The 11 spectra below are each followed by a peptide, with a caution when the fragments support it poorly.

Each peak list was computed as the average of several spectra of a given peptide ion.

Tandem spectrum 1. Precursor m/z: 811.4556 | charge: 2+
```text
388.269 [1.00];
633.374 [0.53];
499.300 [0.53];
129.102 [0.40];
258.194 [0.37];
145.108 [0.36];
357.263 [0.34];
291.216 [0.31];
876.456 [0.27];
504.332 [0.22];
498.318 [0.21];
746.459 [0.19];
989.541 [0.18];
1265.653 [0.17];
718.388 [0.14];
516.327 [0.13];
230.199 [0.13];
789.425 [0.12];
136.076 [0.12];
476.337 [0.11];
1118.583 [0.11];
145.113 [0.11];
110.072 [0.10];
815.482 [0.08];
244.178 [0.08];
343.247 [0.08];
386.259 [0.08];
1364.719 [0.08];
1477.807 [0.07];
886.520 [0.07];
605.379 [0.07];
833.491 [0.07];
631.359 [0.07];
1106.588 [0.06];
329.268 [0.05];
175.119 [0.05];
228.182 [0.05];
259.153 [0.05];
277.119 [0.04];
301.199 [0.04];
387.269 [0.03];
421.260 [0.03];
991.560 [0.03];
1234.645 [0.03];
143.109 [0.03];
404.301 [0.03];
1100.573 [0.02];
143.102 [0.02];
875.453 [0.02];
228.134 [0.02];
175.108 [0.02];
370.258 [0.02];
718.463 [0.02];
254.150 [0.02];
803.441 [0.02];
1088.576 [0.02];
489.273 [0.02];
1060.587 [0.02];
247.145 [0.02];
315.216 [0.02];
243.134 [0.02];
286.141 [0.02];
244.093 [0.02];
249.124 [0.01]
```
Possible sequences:
  [iTRAQ4plex]-LVFELSASDQPK[iTRAQ4plex] (0.99)
Calculated monoisotopic mass: 1620.8967 Da
Backbone bonds with an ion: 11 of 11
Matched peaks: intact tag (145.108); a1+ (230.199); internal-EL (243.134); internal-DQ (244.093); internal-VF (247.145); internal-FE-CO (249.124); b1+ (258.194); internal-FE (277.119); y1+ (291.216); a2+ (329.268); b2+ (357.263); y2-H2O+ (370.258); y2+ (388.269); a3+ (476.337); internal-VFEL (489.273); y3-H2O+ (498.318); y3-NH3+ (499.300); b3+ (504.332); y3+ (516.327); a4+ (605.379); y4+ (631.359); b4+ (633.374); y5+ (718.388); a5+ (718.463); b5+ (746.459); y6+ (789.425); b6-H2O+ (815.482); b6+ (833.491); y7+ (876.456); b7-H2O+ (886.520); y8+ (989.541); b8+ (991.560); b9-H2O+ (1088.576); y9-H2O+ (1100.573); b9+ (1106.588); y9+ (1118.583); b10+ (1234.645); y10+ (1265.653); y11+ (1364.719)

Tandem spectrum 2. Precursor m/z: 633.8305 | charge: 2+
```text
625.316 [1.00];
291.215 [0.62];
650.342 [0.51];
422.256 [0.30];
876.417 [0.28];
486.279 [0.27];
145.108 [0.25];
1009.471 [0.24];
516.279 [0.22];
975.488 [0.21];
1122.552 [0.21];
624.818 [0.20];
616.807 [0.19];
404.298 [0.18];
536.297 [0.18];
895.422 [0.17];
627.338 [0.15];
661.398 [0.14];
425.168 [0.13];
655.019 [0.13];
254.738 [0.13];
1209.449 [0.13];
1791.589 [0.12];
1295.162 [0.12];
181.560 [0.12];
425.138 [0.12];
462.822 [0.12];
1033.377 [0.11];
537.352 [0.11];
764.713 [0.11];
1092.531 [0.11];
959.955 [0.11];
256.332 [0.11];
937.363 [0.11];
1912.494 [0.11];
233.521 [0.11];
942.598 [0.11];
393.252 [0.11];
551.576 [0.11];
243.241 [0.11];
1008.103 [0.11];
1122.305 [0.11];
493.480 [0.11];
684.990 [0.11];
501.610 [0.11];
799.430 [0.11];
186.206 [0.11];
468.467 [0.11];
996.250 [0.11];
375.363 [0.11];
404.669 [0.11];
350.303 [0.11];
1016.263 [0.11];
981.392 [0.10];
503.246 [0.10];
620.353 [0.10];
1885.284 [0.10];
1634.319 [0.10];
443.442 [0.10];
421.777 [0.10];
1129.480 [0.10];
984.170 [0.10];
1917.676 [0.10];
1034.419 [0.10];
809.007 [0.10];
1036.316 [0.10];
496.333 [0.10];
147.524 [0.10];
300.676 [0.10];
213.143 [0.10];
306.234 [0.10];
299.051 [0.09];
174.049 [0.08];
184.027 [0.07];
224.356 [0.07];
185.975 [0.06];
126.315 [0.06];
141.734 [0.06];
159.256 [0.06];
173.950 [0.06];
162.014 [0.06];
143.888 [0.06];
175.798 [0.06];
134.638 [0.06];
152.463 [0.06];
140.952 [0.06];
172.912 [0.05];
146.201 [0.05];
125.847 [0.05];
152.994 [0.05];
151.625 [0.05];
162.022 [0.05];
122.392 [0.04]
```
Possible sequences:
  [iTRAQ4plex]-INNMNNMK[iTRAQ4plex] (0.99)
Calculated monoisotopic mass: 1265.6464 Da
Backbone bonds with an ion: 7 of 7
Matched peaks: intact tag (145.108); y1+ (291.215); y2+ (422.256); b3+ (486.279); y3+ (536.297); prec-NH3++ (625.316); y4+ (650.342); y6+ (895.422); y7+ (1009.471)

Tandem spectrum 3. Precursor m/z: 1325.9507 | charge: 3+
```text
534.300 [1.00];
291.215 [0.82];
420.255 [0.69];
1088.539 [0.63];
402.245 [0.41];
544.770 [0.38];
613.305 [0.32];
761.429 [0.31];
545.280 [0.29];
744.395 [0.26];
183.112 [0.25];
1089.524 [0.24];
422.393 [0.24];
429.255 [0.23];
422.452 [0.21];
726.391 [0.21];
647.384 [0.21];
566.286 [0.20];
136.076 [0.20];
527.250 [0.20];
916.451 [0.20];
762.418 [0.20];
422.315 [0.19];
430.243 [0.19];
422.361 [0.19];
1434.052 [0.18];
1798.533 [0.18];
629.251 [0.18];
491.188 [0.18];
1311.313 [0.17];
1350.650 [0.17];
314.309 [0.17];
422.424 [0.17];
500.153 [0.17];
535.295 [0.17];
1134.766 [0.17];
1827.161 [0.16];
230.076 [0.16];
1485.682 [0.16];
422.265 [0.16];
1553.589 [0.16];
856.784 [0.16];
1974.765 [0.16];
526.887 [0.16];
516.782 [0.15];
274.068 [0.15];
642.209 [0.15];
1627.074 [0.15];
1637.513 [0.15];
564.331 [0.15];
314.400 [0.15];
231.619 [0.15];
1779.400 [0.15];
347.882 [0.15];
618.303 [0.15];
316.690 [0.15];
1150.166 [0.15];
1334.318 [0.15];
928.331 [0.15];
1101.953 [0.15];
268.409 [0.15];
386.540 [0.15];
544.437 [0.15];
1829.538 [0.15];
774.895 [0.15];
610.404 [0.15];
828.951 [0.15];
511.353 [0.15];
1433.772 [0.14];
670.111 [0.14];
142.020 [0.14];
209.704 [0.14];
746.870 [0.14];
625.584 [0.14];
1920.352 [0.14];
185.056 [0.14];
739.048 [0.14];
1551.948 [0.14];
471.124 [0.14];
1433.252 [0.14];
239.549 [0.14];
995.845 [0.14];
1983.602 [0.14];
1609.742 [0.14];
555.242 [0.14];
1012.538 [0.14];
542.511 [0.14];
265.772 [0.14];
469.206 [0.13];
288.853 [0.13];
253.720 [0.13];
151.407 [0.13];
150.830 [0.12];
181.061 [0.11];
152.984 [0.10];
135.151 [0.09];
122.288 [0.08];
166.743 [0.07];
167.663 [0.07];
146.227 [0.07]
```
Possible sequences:
  [iTRAQ4plex]-LGNDSIGDNIS[Phospho]IVDFNGENNVEVTFPDDNINEK[iTRAQ4plex] (0.75)
  [iTRAQ4plex]-LGNDSIGDNISIVDFNGENNVEVT[Phospho]FPDDNINEK[iTRAQ4plex] (0.15)
The peaks do not settle the modification site.
Matched peaks (top candidate): y1+ (291.215); y2-H2O+ (402.245); y2+ (420.255); b3+ (429.255); b4-NH3+ (527.250); y3+ (534.300); y3+ isotope (535.295); y8++ (544.770); y8++ isotope (545.280); internal-PDDNI (555.242); b5-H2O+ (613.305); y9++ (618.303); y4+ (647.384); b6-H2O+ (726.391); b6+ (744.395); y5+ (761.429); b8+ (916.451); y8+ (1088.539); y8+ isotope (1089.524)

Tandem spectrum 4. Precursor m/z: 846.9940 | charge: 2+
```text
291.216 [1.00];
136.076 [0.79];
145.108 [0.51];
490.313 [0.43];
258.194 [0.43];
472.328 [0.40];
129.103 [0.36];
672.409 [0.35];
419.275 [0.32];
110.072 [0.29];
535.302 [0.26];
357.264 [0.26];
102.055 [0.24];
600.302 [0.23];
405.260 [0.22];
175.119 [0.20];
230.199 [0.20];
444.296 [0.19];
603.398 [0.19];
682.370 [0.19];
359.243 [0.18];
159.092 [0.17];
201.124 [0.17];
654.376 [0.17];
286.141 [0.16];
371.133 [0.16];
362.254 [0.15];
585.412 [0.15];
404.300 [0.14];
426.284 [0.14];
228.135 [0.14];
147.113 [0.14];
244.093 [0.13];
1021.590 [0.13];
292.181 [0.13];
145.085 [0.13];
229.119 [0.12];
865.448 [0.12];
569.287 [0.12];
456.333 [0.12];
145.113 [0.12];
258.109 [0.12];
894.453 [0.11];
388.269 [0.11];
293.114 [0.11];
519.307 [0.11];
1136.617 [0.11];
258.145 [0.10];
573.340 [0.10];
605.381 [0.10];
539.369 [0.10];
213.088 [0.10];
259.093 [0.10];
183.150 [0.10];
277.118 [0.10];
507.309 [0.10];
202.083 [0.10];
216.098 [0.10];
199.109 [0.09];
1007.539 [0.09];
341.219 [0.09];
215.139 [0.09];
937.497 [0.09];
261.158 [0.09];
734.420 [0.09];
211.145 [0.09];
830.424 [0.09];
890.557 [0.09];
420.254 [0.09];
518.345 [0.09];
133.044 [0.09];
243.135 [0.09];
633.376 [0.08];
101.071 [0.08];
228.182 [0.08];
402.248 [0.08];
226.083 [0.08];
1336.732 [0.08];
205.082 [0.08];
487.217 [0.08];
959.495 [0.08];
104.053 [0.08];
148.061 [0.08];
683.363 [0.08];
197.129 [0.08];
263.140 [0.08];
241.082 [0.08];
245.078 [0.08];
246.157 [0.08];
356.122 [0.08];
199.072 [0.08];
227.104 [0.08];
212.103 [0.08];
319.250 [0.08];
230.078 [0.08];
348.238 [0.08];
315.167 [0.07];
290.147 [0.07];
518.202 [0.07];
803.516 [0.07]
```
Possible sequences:
  [iTRAQ4plex]-LVSLDMSSLIAGAK[iTRAQ4plex] (0.99)
Calculated monoisotopic mass: 1691.9735 Da
Backbone bonds with an ion: 11 of 13
Matched peaks: Imm-M (104.053); intact tag (145.108); a1+ (230.199); b1+ (258.194); y1+ (291.216); b2+ (357.264); y2+ (362.254); y3+ (419.275); b3-H2O+ (426.284); b3+ (444.296); y4+ (490.313); b4-H2O+ (539.369); y5+ (603.398); b5+ (672.409); y7+ (803.516); b8-H2O+ (959.495); y9+ (1021.590); y10+ (1136.617); y12+ (1336.732)

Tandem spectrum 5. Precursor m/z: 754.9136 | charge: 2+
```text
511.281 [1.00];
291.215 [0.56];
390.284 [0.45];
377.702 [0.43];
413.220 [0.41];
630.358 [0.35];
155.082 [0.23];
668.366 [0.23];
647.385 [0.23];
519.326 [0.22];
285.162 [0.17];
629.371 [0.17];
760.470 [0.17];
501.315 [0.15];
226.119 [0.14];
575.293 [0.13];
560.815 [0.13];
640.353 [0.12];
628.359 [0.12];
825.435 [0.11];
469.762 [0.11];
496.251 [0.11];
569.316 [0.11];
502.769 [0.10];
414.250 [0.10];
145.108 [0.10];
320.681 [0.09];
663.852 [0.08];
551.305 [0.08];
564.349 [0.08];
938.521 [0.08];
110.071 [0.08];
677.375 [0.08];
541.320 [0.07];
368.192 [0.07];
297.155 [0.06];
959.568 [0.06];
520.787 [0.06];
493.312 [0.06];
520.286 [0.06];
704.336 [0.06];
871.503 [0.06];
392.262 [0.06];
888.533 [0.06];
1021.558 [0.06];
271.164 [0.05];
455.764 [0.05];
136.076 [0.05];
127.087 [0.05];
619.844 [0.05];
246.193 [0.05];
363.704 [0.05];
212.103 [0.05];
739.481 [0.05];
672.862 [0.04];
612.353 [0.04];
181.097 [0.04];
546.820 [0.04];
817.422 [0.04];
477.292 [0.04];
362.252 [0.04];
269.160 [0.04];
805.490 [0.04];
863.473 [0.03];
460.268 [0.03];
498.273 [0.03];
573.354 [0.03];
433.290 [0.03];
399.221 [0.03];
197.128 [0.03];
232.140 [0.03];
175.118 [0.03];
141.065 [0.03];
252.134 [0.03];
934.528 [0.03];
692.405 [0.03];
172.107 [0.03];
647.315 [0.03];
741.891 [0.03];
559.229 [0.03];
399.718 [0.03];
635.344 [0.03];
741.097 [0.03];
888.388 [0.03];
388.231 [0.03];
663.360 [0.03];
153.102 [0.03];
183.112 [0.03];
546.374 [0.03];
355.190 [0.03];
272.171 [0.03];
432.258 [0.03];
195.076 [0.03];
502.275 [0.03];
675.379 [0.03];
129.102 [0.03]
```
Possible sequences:
  [iTRAQ4plex]-LW[Oxidation]DELQATTK[iTRAQ4plex] (0.90)
Calculated monoisotopic mass: 1507.8126 Da
Backbone bonds with an ion: 8 of 9
Matched peaks: intact tag (145.108); y1+ (291.215); y2+ (392.262); b2+ (460.268); y3+ (493.312); y4+ (564.349); b3+ (575.293); y5-NH3+ (675.379); y5+ (692.405); b4+ (704.336); y6+ (805.490); b5+ (817.422); y7+ (934.528)

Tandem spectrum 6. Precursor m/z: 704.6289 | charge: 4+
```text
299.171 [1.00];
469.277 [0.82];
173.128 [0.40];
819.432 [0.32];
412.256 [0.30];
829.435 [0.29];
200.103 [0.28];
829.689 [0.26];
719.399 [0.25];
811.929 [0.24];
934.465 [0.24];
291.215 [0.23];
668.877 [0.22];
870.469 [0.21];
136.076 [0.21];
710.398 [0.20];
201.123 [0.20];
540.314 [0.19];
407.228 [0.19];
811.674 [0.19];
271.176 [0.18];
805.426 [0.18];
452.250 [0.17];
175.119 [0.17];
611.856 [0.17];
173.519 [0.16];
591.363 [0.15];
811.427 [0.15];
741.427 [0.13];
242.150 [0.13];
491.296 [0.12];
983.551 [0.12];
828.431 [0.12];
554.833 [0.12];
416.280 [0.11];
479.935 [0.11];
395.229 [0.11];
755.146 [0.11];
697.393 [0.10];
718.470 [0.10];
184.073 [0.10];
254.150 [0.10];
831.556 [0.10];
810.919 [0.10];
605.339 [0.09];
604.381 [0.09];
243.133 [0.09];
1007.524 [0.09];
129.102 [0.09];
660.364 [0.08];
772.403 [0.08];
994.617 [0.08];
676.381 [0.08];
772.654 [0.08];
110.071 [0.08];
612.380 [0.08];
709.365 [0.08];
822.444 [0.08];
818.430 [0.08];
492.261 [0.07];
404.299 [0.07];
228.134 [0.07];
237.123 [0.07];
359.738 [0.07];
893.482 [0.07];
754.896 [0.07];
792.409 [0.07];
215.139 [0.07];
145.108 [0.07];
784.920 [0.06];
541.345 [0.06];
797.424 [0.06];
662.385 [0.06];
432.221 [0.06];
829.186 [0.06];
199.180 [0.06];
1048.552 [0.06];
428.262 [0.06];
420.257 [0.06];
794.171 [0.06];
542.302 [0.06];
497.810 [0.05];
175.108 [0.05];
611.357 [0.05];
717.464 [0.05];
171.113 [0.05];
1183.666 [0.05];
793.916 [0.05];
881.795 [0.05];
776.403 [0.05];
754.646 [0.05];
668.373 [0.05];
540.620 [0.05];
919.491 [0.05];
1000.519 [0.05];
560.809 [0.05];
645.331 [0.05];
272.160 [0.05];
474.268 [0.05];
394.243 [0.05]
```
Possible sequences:
  [iTRAQ4plex]-K[iTRAQ4plex]TSLLYNNNTMSIIEEALM[Oxidation]GIR (0.99)
Calculated monoisotopic mass: 2814.4863 Da
Backbone bonds with an ion: 15 of 21
Protein match: Multidrug resistance protein 1 (PF3D7_0523000, Q7K6A5)
Matched peaks: Imm-Y (136.076); intact tag (145.108); y1+ (175.119); y2-NH3+ (271.176); b4++ (359.738); b5++ (416.280); y4-CH4SO+ (428.262); y4+ (492.261); b6++ (497.810); y5-CH4SO+ (541.345); b7++ (554.833); y5+ (605.339); b8++ (611.856); y6-CH4SO+ (612.380); b9-NH3++ (660.364); b9++ (668.877); y6+ (676.381); b10-H2O++ (710.398); b4+ (718.470); b10++ (719.399); y7-CH4SO+ (741.427); b11-NH3++ (776.403); b11++ (784.920); y7+ (805.426); b12-H2O++ (819.432); b12++ (828.431); b5+ (831.556); y8-CH4SO+ (870.469); y8+ (934.465); y9-CH4SO+ (983.551); b6+ (994.617); y11-CH4SO+ (1183.666)

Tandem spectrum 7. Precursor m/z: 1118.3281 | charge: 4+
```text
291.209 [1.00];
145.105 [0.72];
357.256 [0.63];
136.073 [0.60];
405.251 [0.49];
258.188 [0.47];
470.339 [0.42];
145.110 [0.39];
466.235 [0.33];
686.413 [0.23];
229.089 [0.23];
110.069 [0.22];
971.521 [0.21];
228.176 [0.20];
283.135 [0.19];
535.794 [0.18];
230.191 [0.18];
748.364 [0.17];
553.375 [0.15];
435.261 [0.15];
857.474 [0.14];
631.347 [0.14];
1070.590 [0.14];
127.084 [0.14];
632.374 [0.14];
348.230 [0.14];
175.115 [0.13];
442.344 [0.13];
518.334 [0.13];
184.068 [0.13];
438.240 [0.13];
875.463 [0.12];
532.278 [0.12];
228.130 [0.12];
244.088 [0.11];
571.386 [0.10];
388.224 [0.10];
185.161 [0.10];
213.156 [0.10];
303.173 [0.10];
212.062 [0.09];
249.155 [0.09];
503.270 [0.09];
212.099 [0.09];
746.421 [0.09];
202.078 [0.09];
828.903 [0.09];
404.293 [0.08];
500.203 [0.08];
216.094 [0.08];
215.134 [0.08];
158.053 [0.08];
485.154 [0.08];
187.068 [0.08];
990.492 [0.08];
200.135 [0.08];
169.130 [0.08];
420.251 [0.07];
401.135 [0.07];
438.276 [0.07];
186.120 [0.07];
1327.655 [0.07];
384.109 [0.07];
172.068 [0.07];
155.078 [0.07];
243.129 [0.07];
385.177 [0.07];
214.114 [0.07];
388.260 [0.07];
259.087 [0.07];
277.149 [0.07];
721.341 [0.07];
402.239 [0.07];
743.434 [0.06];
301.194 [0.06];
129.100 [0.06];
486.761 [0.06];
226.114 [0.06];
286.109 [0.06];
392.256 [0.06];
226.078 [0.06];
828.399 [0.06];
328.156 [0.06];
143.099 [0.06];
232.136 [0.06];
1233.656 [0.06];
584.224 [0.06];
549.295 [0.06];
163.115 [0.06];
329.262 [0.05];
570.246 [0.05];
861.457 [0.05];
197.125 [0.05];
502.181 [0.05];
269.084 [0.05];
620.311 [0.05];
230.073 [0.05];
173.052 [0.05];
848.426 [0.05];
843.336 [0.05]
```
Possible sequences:
  [iTRAQ4plex]-IVLTDGNNVYILEEVTK[iTRAQ4plex]NENNNSTMNK[iTRAQ4plex]DENNINK[iTRAQ4plex] (0.99)
Calculated monoisotopic mass: 4469.2831 Da
Backbone bonds with an ion: 20 of 33
Matched peaks: Imm-Y (136.073); intact tag (145.110); internal-GN (172.068); internal-DG (173.052); internal-NS-H2O (184.068); internal-VL-CO (185.161); internal-NV-CO (186.120); internal-LT-H2O (197.125); internal-NI-CO (200.135); internal-NS (202.078); internal-VL (213.156); internal-NV (214.114); internal-LT (215.134); internal-NE-CO (216.094); internal-NE-H2O (226.078); internal-NI (228.130); internal-NN (229.089); a1+ (230.191); internal-LE (243.129); internal-NE (244.088); internal-YI-CO (249.155); b1+ (258.188); internal-EE (259.087); internal-YI (277.149); internal-GNN (286.109); y1+ (291.209); internal-NNV (328.156); a2+ (329.262); b2+ (357.256); internal-GNNV (385.177); y2-NH3+ (388.224); internal-DGNN (401.135); y2+ (405.251); y6++ (438.240); a3+ (442.344); b3+ (470.339); y10+++ (503.270); y3+ (518.334); b4-H2O+ (553.375); b4+ (571.386); y4+ (632.374); b5+ (686.413); b6+ (743.434); y5+ (746.421); y12++ (848.426); b7+ (857.474); y6+ (875.463); b8+ (971.521); y7+ (990.492); b9+ (1070.590); b10+ (1233.656); y19++ (1327.655)

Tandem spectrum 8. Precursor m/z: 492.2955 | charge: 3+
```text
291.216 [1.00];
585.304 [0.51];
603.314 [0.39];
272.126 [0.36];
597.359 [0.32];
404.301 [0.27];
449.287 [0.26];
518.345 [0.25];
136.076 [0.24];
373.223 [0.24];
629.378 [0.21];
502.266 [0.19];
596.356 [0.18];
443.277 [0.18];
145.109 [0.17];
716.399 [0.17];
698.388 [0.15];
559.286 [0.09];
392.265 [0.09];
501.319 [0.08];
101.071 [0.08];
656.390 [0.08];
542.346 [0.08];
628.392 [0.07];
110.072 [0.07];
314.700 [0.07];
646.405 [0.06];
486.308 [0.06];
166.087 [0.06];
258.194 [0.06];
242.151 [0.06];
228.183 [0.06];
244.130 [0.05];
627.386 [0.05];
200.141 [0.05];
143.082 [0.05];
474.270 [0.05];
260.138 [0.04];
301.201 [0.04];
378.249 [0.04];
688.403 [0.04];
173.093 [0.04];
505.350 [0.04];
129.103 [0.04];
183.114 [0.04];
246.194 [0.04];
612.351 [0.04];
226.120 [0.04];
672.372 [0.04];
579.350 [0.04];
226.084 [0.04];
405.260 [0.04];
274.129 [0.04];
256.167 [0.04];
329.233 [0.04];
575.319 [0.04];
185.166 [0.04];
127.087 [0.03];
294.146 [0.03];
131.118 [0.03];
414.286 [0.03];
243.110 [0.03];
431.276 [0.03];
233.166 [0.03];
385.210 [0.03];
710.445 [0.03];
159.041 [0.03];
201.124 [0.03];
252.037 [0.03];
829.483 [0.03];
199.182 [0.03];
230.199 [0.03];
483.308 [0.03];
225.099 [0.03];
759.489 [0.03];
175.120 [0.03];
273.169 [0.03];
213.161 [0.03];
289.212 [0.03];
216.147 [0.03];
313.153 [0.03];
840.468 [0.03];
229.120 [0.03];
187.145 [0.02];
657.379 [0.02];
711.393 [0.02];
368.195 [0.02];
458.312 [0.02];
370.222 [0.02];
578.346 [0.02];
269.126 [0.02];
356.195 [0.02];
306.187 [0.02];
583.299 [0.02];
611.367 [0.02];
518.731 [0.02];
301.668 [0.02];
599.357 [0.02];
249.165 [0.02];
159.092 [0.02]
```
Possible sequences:
  [iTRAQ4plex]-LDETILQNIK[iTRAQ4plex] (0.99)
Calculated monoisotopic mass: 1473.8646 Da
Backbone bonds with an ion: 9 of 9
Matched peaks: Imm-Q (101.071); intact tag (145.109); a1+ (230.199); internal-LQ (242.151); internal-QN (243.110); b1+ (258.194); y1+ (291.216); internal-LQN (356.195); b2+ (373.223); y2+ (404.301); a3+ (474.270); y3-NH3+ (501.319); b3+ (502.266); y3+ (518.345); a4+ (575.319); b4-H2O+ (585.304); b4+ (603.314); y4-H2O+ (628.392); y4-NH3+ (629.378); y4+ (646.405); a5+ (688.403); b5-H2O+ (698.388); b5+ (716.399); y5+ (759.489); b6+ (829.483)

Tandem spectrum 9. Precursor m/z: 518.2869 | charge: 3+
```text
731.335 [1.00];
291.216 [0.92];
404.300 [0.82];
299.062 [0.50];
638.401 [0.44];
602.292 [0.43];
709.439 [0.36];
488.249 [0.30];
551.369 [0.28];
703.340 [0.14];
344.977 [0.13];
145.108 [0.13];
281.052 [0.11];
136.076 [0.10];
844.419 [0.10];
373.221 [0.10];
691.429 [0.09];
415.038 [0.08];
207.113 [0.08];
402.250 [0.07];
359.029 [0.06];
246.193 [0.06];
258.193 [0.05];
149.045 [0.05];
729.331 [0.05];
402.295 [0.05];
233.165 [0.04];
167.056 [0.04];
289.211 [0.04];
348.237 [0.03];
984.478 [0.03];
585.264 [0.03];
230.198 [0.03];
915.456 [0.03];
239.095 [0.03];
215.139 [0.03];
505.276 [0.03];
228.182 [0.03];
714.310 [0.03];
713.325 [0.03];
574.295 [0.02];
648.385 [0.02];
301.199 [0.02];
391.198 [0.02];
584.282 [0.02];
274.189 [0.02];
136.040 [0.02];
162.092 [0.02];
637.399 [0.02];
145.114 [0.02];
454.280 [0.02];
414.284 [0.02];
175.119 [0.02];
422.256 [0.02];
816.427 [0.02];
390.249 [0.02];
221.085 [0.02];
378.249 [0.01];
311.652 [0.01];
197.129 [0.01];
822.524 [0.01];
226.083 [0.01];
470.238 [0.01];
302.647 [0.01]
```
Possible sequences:
  [iTRAQ4plex]-IDDNEIASFIK[iTRAQ4plex] (0.99)
Calculated monoisotopic mass: 1551.8388 Da
Backbone bonds with an ion: 10 of 10
Matched peaks: intact tag (145.108); a1+ (230.198); b1+ (258.193); y1-NH3+ (274.189); y1+ (291.216); b2+ (373.221); y2+ (404.300); b3-H2O+ (470.238); b3+ (488.249); y3+ (551.369); a4+ (574.295); b4-H2O+ (584.282); b4-NH3+ (585.264); b4+ (602.292); y4+ (638.401); y5-H2O+ (691.429); a5+ (703.340); y5+ (709.439); b5-H2O+ (713.325); b5-NH3+ (714.310); b5+ (731.335); a6+ (816.427); y6+ (822.524); b6+ (844.419); b7+ (915.456); b8-H2O+ (984.478)

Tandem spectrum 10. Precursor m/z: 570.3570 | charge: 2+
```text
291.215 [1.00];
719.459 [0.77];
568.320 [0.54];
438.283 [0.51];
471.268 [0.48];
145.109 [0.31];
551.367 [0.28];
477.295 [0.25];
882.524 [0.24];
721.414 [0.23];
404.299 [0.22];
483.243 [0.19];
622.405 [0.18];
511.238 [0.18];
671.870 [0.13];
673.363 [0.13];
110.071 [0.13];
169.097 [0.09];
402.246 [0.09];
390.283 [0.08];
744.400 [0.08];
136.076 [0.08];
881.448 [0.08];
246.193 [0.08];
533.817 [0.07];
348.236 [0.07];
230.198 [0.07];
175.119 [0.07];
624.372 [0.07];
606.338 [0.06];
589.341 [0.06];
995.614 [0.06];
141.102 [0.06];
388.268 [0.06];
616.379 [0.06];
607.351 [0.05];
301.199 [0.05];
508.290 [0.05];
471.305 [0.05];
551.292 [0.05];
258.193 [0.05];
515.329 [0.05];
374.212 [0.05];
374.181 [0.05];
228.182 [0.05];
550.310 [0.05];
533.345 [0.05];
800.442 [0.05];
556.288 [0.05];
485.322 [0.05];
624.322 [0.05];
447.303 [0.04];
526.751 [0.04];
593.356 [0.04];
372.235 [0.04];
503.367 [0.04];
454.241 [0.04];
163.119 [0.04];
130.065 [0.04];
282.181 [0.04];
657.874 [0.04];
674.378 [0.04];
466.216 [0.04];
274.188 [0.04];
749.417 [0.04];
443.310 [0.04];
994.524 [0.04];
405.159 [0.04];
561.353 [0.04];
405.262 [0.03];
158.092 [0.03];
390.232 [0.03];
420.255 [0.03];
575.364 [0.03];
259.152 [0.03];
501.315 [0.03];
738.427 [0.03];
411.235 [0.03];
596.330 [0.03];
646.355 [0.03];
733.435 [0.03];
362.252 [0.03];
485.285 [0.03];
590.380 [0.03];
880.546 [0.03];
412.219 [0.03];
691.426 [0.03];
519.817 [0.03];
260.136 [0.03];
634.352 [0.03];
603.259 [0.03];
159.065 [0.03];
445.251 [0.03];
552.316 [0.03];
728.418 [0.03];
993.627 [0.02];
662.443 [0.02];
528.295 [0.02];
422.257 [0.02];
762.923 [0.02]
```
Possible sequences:
  [iTRAQ4plex]-IYPALFK[iTRAQ4plex] (0.99)
Calculated monoisotopic mass: 1138.6994 Da
Backbone bonds with an ion: 6 of 6
Protein match: Bifunctional glucose-6-phosphate 1-dehydrogenase/6-phosphogluconolactonase (GluPho, Q8IKU0)
Matched peaks: Imm-Y (136.076); intact tag (145.109); a1+ (230.198); b1+ (258.193); y1-NH3+ (274.188); internal-PAL (282.181); y1+ (291.215); y2+ (438.283); internal-YPAL (445.251); y3+ (551.367); prec-H2O++ (561.353); b4+ (589.341); y4+ (622.405); y5+ (719.459); y6+ (882.524)

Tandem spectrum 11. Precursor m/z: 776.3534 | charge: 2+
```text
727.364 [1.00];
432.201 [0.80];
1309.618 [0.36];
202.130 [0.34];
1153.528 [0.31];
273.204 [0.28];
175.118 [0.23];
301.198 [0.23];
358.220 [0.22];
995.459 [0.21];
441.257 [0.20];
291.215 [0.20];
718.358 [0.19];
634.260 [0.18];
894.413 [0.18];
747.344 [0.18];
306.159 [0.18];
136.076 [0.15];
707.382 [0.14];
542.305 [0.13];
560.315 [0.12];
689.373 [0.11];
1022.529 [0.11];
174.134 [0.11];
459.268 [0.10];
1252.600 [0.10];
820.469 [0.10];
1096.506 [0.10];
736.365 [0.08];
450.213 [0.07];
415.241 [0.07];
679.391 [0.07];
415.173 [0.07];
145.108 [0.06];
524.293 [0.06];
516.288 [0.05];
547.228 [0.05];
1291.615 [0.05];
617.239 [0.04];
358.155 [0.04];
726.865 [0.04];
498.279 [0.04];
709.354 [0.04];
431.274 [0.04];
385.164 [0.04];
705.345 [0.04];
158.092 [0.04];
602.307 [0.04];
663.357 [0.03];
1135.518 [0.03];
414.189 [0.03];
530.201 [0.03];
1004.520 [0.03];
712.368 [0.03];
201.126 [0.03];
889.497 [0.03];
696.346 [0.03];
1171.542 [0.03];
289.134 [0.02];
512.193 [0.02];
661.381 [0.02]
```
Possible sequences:
  [iTRAQ4plex]-GVGTTFLSDGS[Phospho]MR (0.95)
Calculated monoisotopic mass: 1550.6922 Da
Backbone bonds with an ion: 10 of 12
Matched peaks: intact tag (145.108); y1-NH3+ (158.092); a1+ (174.134); y1+ (175.118); internal-LS (201.126); b1+ (202.130); a2+ (273.204); y2-NH3+ (289.134); b2+ (301.198); y2+ (306.159); b3+ (358.220); a4+ (431.274); y4-H3PO4+ (432.201); b4-H2O+ (441.257); b4+ (459.268); b5-H2O+ (542.305); b5+ (560.315); y6-H3PO4+ (634.260); a6+ (679.391); b6-H2O+ (689.373); b6+ (707.382); prec-H3PO4++ (727.364); y7-H3PO4+ (747.344); b7+ (820.469); y8-H3PO4+ (894.413); y9-H3PO4+ (995.459); b9-H2O+ (1004.520); b9+ (1022.529); y10-H3PO4+ (1096.506); y11-H3PO4+ (1153.528); y12-H3PO4+ (1252.600)

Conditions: Origin (species): Plasmodium falciparum. Precursors were fragmented using HCD.